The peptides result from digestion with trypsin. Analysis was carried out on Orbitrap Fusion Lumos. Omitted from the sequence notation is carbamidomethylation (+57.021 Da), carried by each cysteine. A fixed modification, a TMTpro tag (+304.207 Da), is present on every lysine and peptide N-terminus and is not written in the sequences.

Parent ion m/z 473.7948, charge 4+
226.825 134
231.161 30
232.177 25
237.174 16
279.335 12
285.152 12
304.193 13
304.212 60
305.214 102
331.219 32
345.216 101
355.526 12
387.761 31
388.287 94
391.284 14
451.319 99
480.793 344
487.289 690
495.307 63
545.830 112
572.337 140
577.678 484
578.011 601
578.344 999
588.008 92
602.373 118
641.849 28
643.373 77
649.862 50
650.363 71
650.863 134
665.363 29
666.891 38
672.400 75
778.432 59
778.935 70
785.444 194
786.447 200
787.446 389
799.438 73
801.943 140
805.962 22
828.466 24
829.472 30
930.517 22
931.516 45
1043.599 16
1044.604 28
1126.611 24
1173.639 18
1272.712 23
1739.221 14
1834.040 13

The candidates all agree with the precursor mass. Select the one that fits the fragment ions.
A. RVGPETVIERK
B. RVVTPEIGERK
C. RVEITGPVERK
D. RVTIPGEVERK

Answer: C

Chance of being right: 99%
Peak annotations:
- 231.161: b1++
- 304.212: y2++
- 305.214: whole tag
- 345.216: b3++
- 451.319: y1
- 480.793: b6++
- 495.307: y6++
- 545.830: y7++
- 602.373: y8++
- 643.373: b9++
- 666.891: y9++
- 672.400: b3-NH3